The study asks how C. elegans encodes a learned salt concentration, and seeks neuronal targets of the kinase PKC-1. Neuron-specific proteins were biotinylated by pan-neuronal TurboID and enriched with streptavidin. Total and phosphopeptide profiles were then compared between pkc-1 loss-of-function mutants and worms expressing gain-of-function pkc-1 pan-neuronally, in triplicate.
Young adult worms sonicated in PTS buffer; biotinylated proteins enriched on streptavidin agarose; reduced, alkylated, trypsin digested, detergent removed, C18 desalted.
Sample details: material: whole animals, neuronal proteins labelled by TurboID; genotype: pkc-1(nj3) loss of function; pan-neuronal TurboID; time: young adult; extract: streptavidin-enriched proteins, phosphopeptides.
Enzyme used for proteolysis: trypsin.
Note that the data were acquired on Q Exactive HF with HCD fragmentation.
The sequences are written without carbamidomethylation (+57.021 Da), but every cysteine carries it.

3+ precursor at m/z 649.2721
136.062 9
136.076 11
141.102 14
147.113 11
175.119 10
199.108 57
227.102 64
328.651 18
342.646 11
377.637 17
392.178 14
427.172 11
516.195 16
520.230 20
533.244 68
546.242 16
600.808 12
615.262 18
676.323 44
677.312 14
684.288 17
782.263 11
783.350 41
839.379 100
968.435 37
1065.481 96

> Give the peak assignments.
y1 +R 175.119, y4 +NCA 520.230, y6 +GV 676.323, y7 +Y 839.379, y8 +E 968.435, y9 +P 1065.481, y9++ 533.244, b7 782.263, b7-H3PO4 684.288, b7-H3PO4++ 342.646, b8-H3PO4 783.350, b8-H3PO4++ 392.178, a2 141.102, int. PE-CO 199.108, int. PE 227.102, immonium Y 136.076

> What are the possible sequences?
1. APS[Phospho]HDGHVPEYGVNCAR | 0.99

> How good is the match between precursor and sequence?
theoretical_mz=649.2719; error=+0.3 ppm.